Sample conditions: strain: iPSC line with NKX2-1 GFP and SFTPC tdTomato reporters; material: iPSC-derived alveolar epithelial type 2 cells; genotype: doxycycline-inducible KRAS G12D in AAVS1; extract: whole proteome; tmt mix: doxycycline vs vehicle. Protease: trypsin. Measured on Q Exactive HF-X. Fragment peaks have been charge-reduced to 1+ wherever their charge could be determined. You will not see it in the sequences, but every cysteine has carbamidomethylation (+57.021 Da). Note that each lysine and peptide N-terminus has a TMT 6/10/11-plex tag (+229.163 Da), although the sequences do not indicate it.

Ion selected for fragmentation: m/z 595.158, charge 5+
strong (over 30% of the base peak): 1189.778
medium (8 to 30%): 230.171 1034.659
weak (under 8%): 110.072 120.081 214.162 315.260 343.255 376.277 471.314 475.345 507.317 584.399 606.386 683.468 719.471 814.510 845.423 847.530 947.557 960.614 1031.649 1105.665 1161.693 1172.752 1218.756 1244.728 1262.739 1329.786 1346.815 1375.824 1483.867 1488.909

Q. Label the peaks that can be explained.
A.
| m/z | ion |
|---|---|
| 376.277 | y1 |
| 1105.665 | y5 |
| 1218.756 | y6 |
| 1346.815 | y7 |
| 1483.867 | y8 |
| 947.557 | b5 |
| 1161.693 | b7 |
| 1262.739 | b8 |
| 1375.824 | b9 |
| 1488.909 | b10 |
| 1329.786 | y7-NH3 |
| 1244.728 | b8-H2O |
| 110.072 | Imm-H |
| 230.171 | whole tag |

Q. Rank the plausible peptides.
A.
  SSKGELTTLIHQLQEKDK | 99%

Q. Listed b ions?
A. b5, b7, b8, b9 and b10.

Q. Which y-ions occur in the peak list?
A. y1, y5, y6, y7 and y8.

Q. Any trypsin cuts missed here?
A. 2 skipped, after K3 and K16.